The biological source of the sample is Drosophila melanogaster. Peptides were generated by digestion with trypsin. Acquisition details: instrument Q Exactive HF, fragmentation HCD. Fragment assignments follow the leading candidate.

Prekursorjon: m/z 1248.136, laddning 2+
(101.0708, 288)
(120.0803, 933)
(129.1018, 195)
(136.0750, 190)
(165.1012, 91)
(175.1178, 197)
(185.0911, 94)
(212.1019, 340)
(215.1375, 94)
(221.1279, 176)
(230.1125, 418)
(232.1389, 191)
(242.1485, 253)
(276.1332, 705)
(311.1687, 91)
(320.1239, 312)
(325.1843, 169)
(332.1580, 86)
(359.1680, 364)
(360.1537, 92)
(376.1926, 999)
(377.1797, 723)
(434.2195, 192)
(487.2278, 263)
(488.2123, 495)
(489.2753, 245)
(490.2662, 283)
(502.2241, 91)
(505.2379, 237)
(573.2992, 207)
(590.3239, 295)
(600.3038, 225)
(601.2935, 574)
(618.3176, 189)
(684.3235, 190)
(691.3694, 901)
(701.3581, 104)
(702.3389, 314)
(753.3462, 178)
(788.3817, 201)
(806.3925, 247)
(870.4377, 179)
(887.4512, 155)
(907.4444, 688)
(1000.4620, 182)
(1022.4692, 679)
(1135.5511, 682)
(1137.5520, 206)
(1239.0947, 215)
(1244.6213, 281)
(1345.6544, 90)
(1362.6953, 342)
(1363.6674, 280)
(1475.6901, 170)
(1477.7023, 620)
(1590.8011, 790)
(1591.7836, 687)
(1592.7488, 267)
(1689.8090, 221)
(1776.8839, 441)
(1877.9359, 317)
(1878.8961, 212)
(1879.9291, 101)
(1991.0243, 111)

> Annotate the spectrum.
175.1178 is y1; 232.1389 is y2; 376.1926 is y4; 489.2753 is y5; 590.3239 is y6; 691.3694 is y7; 907.4444 is y9; 1022.4692 is y10; 1135.5511 is y11; 1477.7023 is y14; 1590.8011 is y15; 1776.8839 is y17; 1877.9359 is y18; 1991.0243 is y19; 230.1125 is b2; 377.1797 is b3; 505.2379 is b4; 618.3176 is b5; 806.3925 is b7; 573.2992 is y6-NH3; 1345.6544 is y13-NH3; 212.1019 is b2-H2O; 359.1680 is b3-H2O; 360.1537 is b3-NH3; 487.2278 is b4-H2O; 488.2123 is b4-NH3; 601.2935 is b5-NH3; 701.3581 is b6-H2O; 702.3389 is b6-NH3; 788.3817 is b7-H2O; 887.4512 is b8-H2O; 101.0708 is a1; 215.1375 is internal-LT; 242.1485 is internal-QL; 276.1332 is internal-FQ; 490.2662 is internal-TFQL; 120.0803 is imm F

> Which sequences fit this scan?
QTFQLTSVLDNLLDTDTTIGSGR (high, 99%)